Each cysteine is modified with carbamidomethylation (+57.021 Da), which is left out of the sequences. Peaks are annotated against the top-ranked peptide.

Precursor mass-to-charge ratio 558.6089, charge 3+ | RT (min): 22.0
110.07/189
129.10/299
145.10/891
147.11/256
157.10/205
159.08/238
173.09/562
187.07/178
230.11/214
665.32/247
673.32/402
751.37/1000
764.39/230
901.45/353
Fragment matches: 110.07 immonium H | 129.10 y(1)-H2O | 145.10 a(2) | 147.11 y(1) | 157.10 internal GV | 159.08 internal EG-CO | 173.09 b(2) | 187.07 internal EG | 230.11 b(3) | 665.32 y(6) | 673.32 y(12)²⁺ | 751.37 y(14)²⁺ | 764.39 y(7) | 901.45 y(8)
Suggested sequence: TAGVDESIHVFEGNAK
Assignment confidence: 0.90
Modifications: none
Mass error: -0.5 ppm
Matched intensity: 100%
Backbone bonds with an ion: 7 of 15
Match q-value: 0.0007
Stretches of unproven order: T1-A2, D5-I8, F11-A15

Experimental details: Sample conditions: material: biological traces on historical clothing; extract: SDS-PAGE single band, trypsin digest. Protease used: trypsin. The data come from Orbitrap Astral.